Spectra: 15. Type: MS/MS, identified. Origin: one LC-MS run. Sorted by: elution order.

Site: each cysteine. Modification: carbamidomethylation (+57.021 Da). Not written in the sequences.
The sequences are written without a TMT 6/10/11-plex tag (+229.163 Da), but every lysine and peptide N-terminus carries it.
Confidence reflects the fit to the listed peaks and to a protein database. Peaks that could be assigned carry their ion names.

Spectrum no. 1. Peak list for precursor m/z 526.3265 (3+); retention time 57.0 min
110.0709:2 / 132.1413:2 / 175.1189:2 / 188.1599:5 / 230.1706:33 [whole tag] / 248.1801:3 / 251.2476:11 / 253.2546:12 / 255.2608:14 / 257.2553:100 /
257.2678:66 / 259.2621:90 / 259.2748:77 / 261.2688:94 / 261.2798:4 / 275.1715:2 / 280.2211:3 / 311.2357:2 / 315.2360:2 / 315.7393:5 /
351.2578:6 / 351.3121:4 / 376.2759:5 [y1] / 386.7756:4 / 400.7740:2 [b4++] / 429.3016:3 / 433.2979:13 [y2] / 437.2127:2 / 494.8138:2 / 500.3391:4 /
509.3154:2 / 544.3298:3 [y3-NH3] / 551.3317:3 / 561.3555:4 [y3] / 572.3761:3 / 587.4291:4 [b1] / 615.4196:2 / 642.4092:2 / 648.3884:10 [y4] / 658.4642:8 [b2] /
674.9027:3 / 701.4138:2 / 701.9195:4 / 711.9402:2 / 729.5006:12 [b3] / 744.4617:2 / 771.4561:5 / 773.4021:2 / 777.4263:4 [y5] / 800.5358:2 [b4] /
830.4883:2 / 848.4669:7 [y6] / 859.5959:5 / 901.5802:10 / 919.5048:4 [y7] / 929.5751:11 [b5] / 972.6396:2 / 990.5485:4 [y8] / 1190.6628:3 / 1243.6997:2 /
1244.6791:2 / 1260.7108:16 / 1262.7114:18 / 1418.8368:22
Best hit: KAAAESQGK
Confidence: very likely, 90%
Also possible: none found
PTMs: only the fixed ones | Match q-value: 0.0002 | Source protein: Ubiquitin carboxyl-terminal hydrolase (MGAL_10B002486, A0A8B6DLY5) | Position in protein: 494-502

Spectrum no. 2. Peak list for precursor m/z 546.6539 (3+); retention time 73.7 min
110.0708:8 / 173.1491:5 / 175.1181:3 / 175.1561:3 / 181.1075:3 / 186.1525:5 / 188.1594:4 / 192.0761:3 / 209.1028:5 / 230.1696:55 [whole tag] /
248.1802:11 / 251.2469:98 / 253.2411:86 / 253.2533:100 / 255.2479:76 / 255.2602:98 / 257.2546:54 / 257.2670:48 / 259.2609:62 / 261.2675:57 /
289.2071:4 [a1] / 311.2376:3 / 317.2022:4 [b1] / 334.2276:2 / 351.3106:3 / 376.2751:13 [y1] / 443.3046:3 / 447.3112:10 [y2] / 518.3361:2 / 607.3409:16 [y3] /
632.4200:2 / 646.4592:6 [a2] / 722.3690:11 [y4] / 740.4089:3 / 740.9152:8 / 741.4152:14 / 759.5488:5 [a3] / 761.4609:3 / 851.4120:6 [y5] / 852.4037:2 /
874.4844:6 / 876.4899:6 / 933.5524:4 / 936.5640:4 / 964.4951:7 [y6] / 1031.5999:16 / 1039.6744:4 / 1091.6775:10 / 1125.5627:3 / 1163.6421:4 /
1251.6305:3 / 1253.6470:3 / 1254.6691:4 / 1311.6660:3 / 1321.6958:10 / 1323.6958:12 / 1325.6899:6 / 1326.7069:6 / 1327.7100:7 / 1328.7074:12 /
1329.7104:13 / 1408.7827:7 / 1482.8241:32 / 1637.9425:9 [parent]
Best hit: SKLEDCAK
Confidence: very likely, 90%
Also possible: none found
PTMs: only the fixed ones | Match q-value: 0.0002

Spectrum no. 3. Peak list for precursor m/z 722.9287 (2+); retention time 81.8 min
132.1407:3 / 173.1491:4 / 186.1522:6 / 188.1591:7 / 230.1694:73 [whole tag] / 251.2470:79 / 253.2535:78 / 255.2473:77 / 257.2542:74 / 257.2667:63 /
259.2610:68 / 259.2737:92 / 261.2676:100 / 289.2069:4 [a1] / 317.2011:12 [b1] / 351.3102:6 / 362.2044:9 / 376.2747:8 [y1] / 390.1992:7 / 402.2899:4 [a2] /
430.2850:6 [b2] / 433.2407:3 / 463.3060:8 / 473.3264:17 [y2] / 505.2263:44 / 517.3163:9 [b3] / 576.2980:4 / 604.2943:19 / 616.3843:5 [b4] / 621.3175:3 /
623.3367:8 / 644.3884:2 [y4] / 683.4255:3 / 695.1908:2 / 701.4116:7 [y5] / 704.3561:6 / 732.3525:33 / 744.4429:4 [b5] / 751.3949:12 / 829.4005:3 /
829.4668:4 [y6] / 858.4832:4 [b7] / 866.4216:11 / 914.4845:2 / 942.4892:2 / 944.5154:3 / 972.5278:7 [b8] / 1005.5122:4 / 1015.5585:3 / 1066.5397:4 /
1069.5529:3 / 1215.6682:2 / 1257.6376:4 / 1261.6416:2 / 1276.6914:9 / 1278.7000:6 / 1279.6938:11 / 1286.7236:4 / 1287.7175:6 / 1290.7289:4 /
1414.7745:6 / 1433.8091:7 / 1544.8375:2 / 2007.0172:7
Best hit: SISVQGGNPK
Confidence: very likely, 90%
Also possible: none found
PTMs: only the fixed ones | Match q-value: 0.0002 | Source protein: Major facilitator superfamily (MFS) profile domain-containing protein (MGAL_10B056927, A0A8B6C857) | Position in protein: 310-319

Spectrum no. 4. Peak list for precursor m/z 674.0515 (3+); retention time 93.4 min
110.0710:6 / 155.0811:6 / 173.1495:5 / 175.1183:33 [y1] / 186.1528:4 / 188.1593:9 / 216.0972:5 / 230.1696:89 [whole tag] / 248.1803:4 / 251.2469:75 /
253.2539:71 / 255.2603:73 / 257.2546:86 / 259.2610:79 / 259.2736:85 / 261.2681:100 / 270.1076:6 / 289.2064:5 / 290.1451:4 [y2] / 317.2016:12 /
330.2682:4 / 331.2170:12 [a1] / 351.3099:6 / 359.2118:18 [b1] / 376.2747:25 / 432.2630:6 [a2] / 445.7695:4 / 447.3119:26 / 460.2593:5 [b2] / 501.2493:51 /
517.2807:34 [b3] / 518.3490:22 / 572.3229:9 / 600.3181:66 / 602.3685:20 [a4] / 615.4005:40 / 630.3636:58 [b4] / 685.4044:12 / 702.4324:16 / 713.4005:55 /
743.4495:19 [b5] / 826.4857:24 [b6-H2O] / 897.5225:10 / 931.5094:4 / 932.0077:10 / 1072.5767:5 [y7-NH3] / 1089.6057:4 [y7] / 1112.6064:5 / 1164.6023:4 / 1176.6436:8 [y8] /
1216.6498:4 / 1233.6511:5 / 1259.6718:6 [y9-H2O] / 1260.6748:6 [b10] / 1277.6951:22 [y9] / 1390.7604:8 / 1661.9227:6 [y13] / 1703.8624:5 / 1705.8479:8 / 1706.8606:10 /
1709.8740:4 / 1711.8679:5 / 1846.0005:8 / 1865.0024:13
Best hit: ETGLITSNTNKLDR
Confidence: near certain, 99%
Also possible: none found
PTMs: only the fixed ones | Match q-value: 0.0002

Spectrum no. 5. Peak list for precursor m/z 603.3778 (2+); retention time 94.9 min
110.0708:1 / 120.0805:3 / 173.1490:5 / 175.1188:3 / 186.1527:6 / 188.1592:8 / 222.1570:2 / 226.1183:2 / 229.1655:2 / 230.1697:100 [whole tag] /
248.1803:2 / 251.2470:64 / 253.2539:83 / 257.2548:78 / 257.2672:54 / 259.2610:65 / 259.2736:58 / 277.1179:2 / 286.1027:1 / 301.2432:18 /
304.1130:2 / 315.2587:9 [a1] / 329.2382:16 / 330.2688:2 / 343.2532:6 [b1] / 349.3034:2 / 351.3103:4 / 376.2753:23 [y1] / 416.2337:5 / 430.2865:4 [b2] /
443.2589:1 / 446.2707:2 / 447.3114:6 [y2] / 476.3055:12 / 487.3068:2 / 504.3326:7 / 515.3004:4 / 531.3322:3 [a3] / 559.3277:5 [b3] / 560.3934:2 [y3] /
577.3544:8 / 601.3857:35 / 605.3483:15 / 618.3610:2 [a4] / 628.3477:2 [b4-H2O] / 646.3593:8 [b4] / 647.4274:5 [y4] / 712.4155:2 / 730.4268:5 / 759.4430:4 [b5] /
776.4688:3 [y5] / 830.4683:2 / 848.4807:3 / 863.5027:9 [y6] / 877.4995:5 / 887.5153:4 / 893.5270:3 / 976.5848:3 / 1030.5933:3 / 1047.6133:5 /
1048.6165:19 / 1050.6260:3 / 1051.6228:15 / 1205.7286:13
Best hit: ISESLAK
Confidence: very likely, 90%
Also possible: none found
PTMs: only the fixed ones

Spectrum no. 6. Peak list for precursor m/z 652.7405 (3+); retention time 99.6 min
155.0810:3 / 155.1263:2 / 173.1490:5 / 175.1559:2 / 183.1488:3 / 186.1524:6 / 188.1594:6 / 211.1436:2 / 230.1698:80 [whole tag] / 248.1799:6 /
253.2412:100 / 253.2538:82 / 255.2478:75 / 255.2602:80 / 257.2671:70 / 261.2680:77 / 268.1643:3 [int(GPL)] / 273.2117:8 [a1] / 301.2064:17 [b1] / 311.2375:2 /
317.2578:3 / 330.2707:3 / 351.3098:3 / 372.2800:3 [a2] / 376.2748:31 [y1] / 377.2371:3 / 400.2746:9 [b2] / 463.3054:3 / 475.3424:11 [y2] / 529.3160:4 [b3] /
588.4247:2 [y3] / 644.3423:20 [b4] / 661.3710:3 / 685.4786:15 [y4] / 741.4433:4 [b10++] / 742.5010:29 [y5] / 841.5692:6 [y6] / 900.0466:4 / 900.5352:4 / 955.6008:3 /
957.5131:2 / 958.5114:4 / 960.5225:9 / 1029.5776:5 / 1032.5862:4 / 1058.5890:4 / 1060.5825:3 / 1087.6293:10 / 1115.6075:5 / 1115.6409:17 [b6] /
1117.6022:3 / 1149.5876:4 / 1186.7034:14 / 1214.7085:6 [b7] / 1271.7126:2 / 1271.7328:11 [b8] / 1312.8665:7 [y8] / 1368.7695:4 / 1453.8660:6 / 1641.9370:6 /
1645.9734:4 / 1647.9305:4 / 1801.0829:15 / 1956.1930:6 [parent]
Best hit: AVEDKNVGPLVK
Confidence: near certain, 99%
Also possible: none found
PTMs: only the fixed ones | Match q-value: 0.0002 | Source protein: NADH-ubiquinone oxidoreductase 75 kDa subunit, mitochondrial (MGAL_10B061494, A0A8B6H6W6) | Position in protein: 253-264

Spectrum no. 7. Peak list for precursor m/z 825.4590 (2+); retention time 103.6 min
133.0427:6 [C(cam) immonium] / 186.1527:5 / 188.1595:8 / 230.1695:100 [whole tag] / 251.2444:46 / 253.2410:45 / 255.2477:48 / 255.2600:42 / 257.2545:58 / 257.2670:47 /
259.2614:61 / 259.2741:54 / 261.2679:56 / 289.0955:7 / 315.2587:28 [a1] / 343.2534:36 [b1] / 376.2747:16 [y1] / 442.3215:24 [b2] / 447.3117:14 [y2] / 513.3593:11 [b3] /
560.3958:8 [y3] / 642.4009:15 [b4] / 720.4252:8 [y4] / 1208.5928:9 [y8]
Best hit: IVAECQCLAK
Confidence: near certain, 99%
Also possible: none found
PTMs: only the fixed ones | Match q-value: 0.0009 | Source protein: Uncharacterized protein (MGAL_10B092203B, A0A8B6FEC8) | Position in protein: 1537-1546

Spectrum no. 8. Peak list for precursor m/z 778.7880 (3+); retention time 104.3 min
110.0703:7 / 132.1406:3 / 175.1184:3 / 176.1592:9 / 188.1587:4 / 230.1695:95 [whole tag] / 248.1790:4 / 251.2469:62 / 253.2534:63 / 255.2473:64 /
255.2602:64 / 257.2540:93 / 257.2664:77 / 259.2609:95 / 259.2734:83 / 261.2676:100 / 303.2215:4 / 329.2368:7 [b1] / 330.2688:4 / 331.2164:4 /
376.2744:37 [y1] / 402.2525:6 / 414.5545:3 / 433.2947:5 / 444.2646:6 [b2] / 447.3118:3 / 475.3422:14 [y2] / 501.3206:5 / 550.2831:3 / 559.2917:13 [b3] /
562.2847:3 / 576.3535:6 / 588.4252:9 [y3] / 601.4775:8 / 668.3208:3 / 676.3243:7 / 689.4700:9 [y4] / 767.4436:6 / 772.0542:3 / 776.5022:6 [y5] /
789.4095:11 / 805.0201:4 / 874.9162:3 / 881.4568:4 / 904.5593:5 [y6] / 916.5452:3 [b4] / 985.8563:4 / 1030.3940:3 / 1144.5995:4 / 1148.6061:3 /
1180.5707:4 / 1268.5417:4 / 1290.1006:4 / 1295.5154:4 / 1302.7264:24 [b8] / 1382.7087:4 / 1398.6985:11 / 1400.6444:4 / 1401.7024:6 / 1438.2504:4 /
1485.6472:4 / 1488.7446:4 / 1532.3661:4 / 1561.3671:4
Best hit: VDDKLTGDQQSTIVK
Confidence: very likely, 90%
Also possible: none found
PTMs: only the fixed ones | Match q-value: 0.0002 | Source protein: Mitochondrial proton/calcium exchanger protein (MGAL_10B055056, A0A8B6GYG8) | Position in protein: 142-156

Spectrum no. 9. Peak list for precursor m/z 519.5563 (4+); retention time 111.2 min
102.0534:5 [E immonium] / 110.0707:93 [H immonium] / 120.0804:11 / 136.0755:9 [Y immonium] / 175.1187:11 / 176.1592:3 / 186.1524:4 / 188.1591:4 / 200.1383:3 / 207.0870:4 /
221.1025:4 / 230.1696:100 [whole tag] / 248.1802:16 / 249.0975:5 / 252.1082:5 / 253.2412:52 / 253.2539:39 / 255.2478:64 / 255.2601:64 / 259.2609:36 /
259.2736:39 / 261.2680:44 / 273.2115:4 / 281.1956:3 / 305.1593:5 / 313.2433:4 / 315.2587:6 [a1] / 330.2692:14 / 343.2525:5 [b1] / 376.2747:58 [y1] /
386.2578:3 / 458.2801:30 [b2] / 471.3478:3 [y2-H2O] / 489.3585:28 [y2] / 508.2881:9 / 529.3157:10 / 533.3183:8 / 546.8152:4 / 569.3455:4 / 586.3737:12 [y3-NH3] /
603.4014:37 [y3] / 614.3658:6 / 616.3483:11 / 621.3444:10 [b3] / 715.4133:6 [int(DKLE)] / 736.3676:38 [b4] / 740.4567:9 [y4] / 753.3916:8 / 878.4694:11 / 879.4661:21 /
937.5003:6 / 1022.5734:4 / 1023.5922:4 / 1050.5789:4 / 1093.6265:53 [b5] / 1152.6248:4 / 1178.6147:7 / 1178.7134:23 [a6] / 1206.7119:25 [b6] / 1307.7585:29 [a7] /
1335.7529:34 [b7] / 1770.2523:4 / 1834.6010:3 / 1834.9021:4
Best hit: LDYDKLEHNLK
Confidence: near certain, 99%
Also possible: none found
PTMs: only the fixed ones | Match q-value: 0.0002 | Source protein: Aconitate hydratase, mitochondrial (MGAL_10B008954, A0A8B6CGZ3) | Position in protein: 45-55

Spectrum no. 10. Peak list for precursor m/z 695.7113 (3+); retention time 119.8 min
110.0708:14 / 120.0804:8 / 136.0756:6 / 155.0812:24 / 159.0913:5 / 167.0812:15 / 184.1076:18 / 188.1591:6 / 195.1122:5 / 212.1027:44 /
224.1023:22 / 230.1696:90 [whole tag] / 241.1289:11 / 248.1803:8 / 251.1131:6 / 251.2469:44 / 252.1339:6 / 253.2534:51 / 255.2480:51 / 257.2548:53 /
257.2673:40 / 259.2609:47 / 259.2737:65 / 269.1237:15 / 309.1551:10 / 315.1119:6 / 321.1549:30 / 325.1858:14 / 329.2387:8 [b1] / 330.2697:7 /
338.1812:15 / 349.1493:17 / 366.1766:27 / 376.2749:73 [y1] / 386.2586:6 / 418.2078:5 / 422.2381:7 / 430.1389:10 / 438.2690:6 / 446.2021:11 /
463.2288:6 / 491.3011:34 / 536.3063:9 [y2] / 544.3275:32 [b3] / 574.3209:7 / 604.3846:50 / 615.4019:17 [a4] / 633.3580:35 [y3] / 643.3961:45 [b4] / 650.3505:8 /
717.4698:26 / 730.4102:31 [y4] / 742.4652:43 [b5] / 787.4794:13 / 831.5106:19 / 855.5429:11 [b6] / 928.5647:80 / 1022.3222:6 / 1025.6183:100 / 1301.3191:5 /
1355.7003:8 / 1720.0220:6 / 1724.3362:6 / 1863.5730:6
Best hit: VTNVVIPGCDAPPCK
Confidence: near certain, 99%
Also possible: none found
PTMs: only the fixed ones | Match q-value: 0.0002 | Source protein: Niemann-Pick C2 protein (MGAL_10B001793, A0A8B6F0S7) | Position in protein: 35-49

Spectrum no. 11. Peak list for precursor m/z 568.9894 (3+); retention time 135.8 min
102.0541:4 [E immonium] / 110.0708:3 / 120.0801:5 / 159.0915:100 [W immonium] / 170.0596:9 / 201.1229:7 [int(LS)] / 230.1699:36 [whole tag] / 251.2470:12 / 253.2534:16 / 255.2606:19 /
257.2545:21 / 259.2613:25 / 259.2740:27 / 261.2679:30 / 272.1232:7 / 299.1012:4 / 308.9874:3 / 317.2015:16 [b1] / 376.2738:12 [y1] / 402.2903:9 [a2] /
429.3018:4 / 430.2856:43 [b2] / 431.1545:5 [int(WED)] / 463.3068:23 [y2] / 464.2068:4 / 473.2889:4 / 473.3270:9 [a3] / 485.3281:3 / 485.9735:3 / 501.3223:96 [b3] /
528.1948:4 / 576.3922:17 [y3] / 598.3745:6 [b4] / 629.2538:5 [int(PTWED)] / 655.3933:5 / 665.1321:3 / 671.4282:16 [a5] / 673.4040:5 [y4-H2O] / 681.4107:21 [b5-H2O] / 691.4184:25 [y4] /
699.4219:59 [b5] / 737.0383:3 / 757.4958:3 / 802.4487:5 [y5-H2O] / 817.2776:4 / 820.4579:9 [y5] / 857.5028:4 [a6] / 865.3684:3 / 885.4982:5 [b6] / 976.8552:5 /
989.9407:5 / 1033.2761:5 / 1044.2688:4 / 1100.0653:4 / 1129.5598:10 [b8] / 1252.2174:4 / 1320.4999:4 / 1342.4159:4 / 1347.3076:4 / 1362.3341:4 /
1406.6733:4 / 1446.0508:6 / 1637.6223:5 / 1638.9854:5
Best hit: SLAPTWEDLSK
Confidence: near certain, 99%
Also possible: none found
PTMs: only the fixed ones | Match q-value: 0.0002 | Source protein: Thioredoxin domain-containing protein 5 (MGAL_10B041593, A0A8B6BT38) | Position in protein: 436-446

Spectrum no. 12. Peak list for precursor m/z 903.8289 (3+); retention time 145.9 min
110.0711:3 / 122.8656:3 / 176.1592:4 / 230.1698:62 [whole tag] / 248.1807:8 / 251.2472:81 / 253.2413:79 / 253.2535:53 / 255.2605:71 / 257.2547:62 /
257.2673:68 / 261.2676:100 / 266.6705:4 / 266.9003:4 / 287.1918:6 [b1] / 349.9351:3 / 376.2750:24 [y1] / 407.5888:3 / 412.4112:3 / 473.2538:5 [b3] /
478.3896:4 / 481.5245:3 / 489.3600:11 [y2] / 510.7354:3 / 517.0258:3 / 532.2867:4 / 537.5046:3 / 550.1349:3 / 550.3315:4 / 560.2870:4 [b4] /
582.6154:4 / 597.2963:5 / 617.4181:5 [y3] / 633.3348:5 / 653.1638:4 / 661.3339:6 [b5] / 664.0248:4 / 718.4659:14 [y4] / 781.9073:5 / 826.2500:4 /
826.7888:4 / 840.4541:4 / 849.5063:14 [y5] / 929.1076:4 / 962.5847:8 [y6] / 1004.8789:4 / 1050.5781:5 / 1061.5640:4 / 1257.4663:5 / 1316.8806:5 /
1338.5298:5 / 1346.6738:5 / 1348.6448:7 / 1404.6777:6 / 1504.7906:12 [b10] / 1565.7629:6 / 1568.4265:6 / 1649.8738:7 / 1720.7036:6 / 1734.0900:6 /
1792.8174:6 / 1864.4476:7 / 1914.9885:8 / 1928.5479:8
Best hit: GGESTLEKEDGWIMTQLK
Confidence: very likely, 90%
Also possible: none found
PTMs: only the fixed ones | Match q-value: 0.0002

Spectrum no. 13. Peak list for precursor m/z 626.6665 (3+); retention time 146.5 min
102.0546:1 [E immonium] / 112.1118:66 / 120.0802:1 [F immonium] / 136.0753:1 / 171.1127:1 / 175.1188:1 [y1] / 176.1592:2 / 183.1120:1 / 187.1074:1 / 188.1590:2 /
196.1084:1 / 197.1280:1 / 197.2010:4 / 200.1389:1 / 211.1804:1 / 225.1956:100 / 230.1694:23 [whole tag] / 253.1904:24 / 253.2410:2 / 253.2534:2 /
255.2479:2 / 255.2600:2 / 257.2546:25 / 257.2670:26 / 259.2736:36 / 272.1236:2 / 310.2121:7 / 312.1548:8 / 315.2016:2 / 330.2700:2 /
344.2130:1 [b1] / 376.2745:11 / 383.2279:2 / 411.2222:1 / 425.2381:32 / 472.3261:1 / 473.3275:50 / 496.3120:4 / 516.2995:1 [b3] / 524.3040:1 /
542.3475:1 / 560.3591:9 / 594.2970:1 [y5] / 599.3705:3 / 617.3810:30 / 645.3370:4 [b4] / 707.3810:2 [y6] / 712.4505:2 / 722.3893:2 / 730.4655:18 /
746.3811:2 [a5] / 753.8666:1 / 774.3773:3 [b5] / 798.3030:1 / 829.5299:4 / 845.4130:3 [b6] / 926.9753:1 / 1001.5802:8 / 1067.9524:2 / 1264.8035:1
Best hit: NTAEEAVQVIQSGFR
Confidence: very likely, 90%
Also possible: none found
PTMs: only the fixed ones | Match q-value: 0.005 | Source protein: Acetyl-CoA hydrolase (MGAL_10B076283, A0A8B6CDR5) | Position in protein: 289-303

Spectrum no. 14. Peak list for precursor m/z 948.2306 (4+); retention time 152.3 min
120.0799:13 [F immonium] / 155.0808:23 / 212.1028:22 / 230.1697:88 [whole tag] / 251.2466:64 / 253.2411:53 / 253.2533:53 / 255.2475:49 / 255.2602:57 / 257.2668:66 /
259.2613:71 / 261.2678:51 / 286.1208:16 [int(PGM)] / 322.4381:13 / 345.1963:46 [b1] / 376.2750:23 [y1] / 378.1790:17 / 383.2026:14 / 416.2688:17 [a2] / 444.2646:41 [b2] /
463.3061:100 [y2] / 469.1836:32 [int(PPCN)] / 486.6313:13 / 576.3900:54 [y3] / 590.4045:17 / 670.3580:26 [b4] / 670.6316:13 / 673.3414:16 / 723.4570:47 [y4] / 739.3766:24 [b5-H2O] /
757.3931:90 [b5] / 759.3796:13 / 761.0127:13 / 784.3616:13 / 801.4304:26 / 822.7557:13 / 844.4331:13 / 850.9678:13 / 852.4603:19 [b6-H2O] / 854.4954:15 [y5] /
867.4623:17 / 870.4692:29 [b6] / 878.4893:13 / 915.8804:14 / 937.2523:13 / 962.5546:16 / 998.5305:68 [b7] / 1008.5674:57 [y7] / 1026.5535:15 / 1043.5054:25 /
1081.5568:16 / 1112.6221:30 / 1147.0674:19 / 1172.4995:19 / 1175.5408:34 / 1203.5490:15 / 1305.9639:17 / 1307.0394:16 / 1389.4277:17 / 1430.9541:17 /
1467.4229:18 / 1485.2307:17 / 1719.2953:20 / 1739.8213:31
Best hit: DVPESIQLPGKTDAEDCPPCNPGMFLSK
Confidence: very likely, 90%
Also possible: none found
PTMs: only the fixed ones | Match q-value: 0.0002 | Source protein: MRH domain-containing protein (MGAL_10B020092, A0A8B6GV17) | Position in protein: 139-166

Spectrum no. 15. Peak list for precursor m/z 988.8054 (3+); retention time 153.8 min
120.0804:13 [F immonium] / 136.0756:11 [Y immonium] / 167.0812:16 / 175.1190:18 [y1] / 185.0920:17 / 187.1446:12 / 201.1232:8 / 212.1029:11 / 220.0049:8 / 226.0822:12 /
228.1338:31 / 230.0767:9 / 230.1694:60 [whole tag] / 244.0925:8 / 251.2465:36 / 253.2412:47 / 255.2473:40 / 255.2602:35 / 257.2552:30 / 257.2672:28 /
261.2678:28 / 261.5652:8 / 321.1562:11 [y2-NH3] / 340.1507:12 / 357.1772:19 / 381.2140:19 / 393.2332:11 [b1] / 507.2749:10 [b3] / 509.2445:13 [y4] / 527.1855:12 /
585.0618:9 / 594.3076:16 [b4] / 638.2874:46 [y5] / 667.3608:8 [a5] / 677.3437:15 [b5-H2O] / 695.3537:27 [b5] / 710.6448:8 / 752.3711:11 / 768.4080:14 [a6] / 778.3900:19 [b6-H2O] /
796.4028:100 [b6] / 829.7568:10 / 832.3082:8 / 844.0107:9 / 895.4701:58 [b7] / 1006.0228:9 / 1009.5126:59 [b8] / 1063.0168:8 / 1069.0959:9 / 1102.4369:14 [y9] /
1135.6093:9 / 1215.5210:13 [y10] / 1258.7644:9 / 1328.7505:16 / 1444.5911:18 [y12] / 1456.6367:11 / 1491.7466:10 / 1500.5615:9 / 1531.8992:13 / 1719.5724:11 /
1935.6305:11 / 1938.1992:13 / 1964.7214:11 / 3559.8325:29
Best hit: YGGSTTVNPSLTINDLDFSDEGNYR
Confidence: near certain, 99%
Also possible: none found
PTMs: only the fixed ones | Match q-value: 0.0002 | Source protein: Hemicentin (MGAL_10B047027, A0A8B6FU41) | Position in protein: 85-109

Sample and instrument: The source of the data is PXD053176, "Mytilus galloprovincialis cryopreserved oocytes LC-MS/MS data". The sample was taken from Mytilus galloprovincialis. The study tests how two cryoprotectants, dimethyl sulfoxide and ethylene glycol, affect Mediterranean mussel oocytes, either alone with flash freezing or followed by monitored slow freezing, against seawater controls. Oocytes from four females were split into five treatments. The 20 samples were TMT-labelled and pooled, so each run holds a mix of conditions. Conditions of this sample: material: oocytes; multiplexed conditions: seawater control, DMSO 1.5 M, ethylene glycol 1.5 M, each cryoprotectant with flash freezing or monitored slow freezing; fraction: 5. Enzyme used for proteolysis: trypsin. MS used: LTQ Orbitrap Elite.